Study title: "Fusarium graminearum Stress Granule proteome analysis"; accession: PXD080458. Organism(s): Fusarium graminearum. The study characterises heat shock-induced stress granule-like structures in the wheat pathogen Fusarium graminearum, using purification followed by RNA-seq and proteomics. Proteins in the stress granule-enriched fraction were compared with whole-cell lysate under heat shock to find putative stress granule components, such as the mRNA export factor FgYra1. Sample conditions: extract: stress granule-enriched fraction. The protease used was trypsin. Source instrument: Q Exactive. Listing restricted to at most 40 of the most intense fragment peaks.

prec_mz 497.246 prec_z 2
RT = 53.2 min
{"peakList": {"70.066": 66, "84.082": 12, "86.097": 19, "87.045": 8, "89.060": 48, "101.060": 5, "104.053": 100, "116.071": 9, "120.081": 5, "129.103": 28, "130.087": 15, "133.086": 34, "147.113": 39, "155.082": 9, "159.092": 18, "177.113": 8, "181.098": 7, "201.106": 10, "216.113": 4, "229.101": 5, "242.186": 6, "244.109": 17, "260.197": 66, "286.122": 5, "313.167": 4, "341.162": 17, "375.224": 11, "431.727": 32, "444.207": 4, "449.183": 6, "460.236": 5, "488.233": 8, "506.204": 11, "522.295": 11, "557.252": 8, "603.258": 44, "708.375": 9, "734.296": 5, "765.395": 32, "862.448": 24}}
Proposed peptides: {"MPGWFDIK": 0.99}
Modified residues: none
Theoretical neutral mass: 992.4790 Da
Cleavages seen: 7 of 7
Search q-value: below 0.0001
Protein: Acyl-protein thioesterase 1 (FGRAMPH1_01T20223, Q4I8Q4)
Position in protein: 70-77
Species: Gibberella zeae
Neutral mass: 992.477 Da
Fragment ions: y1 147.11 | y2 260.20 | y3 375.22 | y4 522.30 | y5 708.38 | y6 765.40 | y7 862.45 | y7^2+ 431.73 | b2 229.10 | b3 286.12 | b6 734.30 | y1-H2O 129.10 | y1-NH3 130.09 | y2-H2O 242.19 | a2 201.11 | int PG 155.08 | int GW-CO 216.11 | int GW 244.11 | int PGW 341.16 | int WFD 449.18 | int PGWF 488.23 | int GWFD 506.20 | int PGWFD 603.26 | imm P 70.07 | imm K-NH3 84.08 | imm L/I 86.10 | imm M 104.05 | imm F 120.08 | imm W 159.09